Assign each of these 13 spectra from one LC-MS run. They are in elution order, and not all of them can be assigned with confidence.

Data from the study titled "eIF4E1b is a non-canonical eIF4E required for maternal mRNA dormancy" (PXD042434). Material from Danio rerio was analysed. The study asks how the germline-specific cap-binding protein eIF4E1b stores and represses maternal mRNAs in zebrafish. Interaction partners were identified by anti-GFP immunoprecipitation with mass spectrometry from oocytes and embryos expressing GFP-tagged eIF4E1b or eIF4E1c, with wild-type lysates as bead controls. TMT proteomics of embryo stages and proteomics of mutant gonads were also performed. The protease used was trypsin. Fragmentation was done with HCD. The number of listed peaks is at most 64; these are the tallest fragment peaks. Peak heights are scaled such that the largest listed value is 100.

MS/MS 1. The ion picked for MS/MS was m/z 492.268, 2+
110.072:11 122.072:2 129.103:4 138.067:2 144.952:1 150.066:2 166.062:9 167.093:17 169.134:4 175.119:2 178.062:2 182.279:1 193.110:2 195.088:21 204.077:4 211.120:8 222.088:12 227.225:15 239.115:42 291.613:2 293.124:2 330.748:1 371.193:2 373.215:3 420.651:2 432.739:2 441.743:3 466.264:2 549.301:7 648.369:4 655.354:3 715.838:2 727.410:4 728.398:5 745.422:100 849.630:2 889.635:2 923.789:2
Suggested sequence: THPVSSISR
Conf.: fairly high
Other contenders: none found
Mods: none | Calculated monoisotopic mass: 982.5196 Da | Backbone bonds with an ion: 5 of 8 | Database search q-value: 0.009
Labelled peaks: 110.072 (Imm-H), 175.119 (y1), 211.120 (a2), 239.115 (b2), 371.193 (int PVSS), 373.215 (y7 2+), 432.739 (y8-H2O 2+), 441.743 (y8 2+), 549.301 (y5), 648.369 (y6), 727.410 (y7-H2O), 728.398 (y7-NH3), 745.422 (y7)

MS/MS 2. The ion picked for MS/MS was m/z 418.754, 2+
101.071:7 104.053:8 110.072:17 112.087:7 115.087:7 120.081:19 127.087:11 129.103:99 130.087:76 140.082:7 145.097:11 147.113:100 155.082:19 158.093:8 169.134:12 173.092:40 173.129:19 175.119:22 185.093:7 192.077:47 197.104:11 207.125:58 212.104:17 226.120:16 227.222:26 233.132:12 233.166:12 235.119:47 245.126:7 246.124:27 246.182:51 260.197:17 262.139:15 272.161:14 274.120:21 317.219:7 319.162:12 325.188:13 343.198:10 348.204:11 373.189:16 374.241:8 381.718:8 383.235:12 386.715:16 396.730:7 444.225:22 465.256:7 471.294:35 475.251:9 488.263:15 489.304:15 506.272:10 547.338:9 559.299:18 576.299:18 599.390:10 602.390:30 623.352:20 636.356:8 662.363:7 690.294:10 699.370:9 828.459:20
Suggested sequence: not identified

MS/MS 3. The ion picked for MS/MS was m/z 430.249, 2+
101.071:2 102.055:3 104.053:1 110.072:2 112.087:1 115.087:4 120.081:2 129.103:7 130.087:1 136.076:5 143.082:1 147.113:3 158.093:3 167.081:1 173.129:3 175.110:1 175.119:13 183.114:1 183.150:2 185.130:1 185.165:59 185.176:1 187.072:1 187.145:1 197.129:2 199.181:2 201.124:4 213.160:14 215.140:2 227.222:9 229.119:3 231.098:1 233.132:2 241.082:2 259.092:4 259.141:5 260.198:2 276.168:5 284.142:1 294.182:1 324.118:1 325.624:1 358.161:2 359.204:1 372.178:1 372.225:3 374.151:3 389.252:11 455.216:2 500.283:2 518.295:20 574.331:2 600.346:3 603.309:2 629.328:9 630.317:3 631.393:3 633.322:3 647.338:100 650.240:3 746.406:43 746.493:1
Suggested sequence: IVEELTR
Conf.: fairly high
Other contenders: LVEELTR (very low)
The I/L forms fit the peaks equally well.
Mods: none | Calculated monoisotopic mass: 858.4811 Da | Backbone bonds with an ion: 6 of 6 | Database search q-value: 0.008
Labelled peaks (top candidate): 102.055 (Imm-E), 112.087 (Imm-R-NH3), 158.093 (y1-NH3), 175.119 (y1), 185.165 (a2), 187.145 (int LT-CO), 197.129 (int LT-H2O), 201.124 (int VE-CO), 213.160 (b2), 215.140 (int LT), 229.119 (int VE), 231.098 (int EE-CO), 241.082 (int EE-H2O), 259.092 (int EE), 259.141 (y2-NH3), 276.168 (y2), 358.161 (int VEE), 372.178 (int EEL), 372.225 (y3-NH3), 389.252 (y3), 500.283 (y4-H2O), 518.295 (y4), 629.328 (y5-H2O), 630.317 (y5-NH3), 647.338 (y5), 746.406 (y6)

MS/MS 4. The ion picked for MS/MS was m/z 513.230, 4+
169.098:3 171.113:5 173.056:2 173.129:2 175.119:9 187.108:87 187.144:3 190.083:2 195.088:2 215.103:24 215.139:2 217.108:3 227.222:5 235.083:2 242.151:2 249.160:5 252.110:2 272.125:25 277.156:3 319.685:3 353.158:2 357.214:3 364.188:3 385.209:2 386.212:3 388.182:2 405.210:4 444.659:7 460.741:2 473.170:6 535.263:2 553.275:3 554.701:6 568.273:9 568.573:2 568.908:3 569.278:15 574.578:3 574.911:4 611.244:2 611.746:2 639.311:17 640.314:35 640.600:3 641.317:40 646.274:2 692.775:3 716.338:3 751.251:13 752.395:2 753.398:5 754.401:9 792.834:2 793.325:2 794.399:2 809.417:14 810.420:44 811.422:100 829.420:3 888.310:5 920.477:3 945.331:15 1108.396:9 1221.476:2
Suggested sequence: no peptide assigned
Part of the spectrum fits: DVGLAYTER, 2+, precursor 512.26. Ions: 175.119 (y1), 215.103 (b2), 272.125 (b3), 385.209 (b4), 405.210 (y3), 568.273 (y4), 639.311 (y5), 752.395 (y6), 809.417 (y7)

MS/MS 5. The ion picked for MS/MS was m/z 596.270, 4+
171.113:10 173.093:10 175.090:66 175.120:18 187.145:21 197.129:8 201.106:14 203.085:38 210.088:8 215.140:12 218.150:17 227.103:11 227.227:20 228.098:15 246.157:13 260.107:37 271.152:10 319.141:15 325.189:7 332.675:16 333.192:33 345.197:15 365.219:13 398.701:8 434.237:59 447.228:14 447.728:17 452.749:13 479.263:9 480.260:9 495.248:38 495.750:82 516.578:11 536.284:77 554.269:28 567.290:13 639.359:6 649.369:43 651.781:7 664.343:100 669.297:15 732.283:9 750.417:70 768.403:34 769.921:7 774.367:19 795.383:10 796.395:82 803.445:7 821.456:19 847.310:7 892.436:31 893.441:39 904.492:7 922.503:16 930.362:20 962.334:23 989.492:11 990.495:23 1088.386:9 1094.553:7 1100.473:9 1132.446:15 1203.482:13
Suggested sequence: none found
Part of the spectrum fits: GGRPGEIEPPMPSFTGR, 3+, precursor 595.63. Ions: 175.120 (y1), 271.152 (b3), 554.269 (b6), 567.290 (y5), 664.343 (y6), 795.383 (y7), 796.395 (b8), 892.436 (y8), 989.492 (y9), 990.495 (b10)

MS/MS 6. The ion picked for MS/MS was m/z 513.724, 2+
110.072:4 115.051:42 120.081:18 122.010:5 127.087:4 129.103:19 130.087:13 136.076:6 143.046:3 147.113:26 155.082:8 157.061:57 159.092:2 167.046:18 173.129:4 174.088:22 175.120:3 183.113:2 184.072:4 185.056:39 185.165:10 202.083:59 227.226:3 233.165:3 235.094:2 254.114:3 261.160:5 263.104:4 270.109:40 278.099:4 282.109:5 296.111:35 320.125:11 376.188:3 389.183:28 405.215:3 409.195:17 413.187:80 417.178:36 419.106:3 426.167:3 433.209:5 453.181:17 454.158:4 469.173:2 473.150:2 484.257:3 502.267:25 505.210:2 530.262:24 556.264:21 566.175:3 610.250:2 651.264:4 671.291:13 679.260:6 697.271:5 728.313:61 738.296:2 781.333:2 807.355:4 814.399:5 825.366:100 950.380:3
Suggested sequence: no confident match

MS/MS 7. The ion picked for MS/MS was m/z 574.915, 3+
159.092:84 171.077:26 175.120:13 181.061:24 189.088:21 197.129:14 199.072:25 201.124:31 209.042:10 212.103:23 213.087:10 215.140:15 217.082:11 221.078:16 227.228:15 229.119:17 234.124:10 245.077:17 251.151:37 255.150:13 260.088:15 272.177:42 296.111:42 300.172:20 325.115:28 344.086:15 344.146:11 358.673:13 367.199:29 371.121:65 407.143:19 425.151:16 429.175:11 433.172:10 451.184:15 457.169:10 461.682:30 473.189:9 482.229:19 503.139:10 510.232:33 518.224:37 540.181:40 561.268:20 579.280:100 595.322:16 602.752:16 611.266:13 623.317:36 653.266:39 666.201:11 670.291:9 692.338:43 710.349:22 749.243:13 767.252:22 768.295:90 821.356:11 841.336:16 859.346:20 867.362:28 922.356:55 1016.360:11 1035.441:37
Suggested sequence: none found

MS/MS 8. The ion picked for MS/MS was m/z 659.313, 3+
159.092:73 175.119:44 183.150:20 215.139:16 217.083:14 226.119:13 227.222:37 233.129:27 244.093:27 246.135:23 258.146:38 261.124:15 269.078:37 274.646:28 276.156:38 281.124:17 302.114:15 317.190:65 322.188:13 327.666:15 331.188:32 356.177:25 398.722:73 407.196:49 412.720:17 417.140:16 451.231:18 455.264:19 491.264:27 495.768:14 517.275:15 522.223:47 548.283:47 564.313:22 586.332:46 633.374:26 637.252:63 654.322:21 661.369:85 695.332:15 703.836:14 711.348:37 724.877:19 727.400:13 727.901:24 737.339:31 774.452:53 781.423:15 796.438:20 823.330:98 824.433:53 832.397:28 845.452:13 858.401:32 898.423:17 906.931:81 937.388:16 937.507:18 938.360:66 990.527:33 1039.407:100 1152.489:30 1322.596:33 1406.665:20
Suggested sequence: unassigned

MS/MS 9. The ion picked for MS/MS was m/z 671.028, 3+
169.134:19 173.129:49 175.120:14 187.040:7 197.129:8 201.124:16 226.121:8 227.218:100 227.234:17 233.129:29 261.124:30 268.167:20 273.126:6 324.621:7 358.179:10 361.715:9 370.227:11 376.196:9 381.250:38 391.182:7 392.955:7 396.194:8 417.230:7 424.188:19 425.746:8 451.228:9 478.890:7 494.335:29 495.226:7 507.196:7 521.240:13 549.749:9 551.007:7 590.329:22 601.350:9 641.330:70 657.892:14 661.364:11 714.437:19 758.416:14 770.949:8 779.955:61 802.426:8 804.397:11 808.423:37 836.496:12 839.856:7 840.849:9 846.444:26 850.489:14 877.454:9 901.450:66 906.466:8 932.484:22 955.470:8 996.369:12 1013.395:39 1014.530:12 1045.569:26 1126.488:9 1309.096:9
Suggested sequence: not identified

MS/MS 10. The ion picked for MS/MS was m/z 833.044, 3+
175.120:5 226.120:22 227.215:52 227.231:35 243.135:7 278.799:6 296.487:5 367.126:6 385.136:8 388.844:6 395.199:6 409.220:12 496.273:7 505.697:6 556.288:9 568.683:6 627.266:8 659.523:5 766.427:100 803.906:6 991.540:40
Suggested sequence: EGDTLELQC[+45.9877]EGNGNPQPIFSFR
Conf.: low
Other contenders: none found
Labelled peaks: 175.120 (y1), 226.120 (int PQ), 243.135 (int LE), 385.136 (b4-H2O), 409.220 (y3), 496.273 (y8 2+), 556.288 (y4), 627.266 (b6-H2O), 766.427 (y6), 991.540 (y8)

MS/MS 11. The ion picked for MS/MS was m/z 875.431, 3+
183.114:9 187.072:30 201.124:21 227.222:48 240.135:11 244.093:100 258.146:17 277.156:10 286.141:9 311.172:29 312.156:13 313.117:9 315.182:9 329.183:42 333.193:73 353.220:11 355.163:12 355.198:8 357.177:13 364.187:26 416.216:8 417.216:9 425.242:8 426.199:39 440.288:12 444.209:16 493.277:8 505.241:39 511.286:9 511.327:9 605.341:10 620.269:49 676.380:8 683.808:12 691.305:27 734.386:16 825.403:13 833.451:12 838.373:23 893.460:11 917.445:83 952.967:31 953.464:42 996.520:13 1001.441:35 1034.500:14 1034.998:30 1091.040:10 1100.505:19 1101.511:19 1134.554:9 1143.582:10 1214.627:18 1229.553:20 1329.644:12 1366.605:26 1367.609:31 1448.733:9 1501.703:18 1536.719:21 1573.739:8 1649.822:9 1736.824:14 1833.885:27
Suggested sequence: unidentified

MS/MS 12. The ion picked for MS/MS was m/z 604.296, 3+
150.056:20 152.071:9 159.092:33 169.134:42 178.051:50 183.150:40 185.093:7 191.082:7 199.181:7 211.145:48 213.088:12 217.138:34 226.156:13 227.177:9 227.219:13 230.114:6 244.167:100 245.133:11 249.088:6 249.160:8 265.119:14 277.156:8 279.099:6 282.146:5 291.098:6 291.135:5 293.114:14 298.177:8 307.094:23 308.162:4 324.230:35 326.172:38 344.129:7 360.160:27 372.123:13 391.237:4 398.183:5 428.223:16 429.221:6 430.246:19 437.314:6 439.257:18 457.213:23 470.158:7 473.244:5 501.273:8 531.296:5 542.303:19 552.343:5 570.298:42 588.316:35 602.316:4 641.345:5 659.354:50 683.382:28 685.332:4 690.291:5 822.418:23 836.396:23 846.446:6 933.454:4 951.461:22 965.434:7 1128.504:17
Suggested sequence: unknown

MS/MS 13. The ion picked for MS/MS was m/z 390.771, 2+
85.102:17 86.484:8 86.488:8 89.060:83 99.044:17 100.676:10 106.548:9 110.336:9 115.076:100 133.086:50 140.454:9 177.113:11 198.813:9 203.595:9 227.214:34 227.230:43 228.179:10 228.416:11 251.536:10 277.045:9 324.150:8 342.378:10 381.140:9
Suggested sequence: unassigned